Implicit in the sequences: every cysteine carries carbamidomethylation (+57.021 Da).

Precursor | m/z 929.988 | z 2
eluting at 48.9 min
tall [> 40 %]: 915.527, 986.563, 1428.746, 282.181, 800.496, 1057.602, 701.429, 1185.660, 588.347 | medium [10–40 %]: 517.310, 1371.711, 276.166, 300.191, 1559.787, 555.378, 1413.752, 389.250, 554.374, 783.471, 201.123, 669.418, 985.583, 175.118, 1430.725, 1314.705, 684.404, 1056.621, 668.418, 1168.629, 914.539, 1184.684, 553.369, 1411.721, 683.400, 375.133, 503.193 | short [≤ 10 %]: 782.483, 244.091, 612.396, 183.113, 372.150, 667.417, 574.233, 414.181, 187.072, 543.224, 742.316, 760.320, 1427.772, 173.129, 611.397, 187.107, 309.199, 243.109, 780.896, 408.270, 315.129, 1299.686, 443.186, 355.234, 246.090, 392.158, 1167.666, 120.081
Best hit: ISVMGGEQAAN[Deamidated]VLAQITR (confidence 98%)
Elemental formula: C78H135N23O27S | Theoretical neutral mass: 1857.9618 Da | Backbone bonds with an ion: 16 of 17 | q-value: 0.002 | Stretches of unproven order: I1-S2
Peak labels:
175.118 y1
276.166 y2
389.250 y3
517.310 y4
588.347 y5
701.429 y6
800.496 y7
915.527 y8
986.563 y9
1057.602 y10
1185.660 y11
1314.705 y12
1371.711 y13
1428.746 y14
1559.787 y15
201.123 b2
300.191 b3
684.404 y6-NH3
782.483 y7-H2O
783.471 y7-NH3
1168.629 y11-NH3
1411.721 y14-NH3
183.113 b2-H2O
282.181 b3-H2O
173.129 a2
187.072 GE internal
187.107 SV internal
244.091 GGE internal
246.090 MGG internal
315.129 GEQ internal
372.150 GGEQ internal
375.133 MGGE internal

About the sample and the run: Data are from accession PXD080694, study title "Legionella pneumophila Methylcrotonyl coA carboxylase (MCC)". The study's record names Legionella pneumophila subsp. pneumophila and Legionella pneumophila subsp. pneumophila str. Philadelphia 1. Protein digestion was performed with trypsin. MS/MS acquired on Orbitrap Exploris 240.